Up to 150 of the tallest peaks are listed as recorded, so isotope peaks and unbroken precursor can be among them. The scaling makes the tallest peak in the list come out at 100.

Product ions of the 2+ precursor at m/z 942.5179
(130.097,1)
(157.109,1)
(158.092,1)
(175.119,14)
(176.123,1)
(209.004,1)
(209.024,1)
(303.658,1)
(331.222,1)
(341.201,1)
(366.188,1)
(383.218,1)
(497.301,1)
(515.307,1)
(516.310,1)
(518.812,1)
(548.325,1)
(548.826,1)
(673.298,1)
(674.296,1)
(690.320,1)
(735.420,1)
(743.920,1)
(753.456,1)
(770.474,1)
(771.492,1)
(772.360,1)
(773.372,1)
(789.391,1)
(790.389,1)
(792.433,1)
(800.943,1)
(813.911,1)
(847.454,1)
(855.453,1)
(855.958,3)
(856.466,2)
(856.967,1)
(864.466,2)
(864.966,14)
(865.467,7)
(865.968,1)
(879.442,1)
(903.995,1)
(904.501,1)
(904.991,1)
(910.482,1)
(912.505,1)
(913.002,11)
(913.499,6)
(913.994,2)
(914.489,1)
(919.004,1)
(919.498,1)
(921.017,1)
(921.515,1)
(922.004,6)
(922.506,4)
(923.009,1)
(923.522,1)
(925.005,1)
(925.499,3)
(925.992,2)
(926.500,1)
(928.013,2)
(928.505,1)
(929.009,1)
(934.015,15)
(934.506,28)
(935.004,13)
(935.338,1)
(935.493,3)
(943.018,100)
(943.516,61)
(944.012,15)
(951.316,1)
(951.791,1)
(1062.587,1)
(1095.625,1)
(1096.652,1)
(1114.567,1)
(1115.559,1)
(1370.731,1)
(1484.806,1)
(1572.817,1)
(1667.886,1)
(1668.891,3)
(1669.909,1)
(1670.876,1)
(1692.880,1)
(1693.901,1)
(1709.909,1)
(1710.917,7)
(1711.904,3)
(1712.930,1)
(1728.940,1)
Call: VGGANYQVPVEVRPSRR
Reliability: 90%
Not ruled out: nothing close
Modifications: none
Chemical formula: C81H134N28O24
Calculated monoisotopic mass: 1883.0126 Da
Cleavages seen: 7 of 16
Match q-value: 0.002
Neutral mass: 1883.021 Da
Residues whose order the peaks leave open: V1-G2, G3-Q7, P9-E11, V12-R13, P14-S15
Matched peaks:
- y1-H2O, 157.109
- y1-NH3, 158.092
- y1, 175.119
- y1 iso1, 176.123
- y2, 331.222
- y4-H2O, 497.301
- y4, 515.307
- y4 iso1, 516.310
- y9^2, 548.325
- y9^2 iso1, 548.826
- b7-NH3, 673.298
- b7-NH3 iso1, 674.296
- b7, 690.320
- y6-NH3, 753.456
- y6, 770.474
- b8-NH3, 772.360
- b8, 789.391
- b8 iso1, 790.389
- b16^2, 855.453
- y15-NH3^2, 855.958
- y15-NH3^2 iso1, 856.466
- y15-NH3^2 iso2, 856.967
- y15^2, 864.466
- b11, 1114.567
- b16-NH3, 1692.880
- b16, 1709.909
- y15-NH3, 1710.917

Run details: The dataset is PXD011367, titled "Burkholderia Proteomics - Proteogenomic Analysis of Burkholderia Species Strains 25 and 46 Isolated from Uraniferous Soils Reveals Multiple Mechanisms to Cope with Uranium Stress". The sample was obtained from Burkholderia sp. H5.7(2011). Sample conditions: strain: SRS-46; genome: SAMN08567954; material: cells; treatment: untreated (no uranium); dose: 0 µM uranium; time: 1 day; medium: 4 M medium with 0.04% yeast extract. Digest: trypsin. Acquisition instrument: Q Exactive.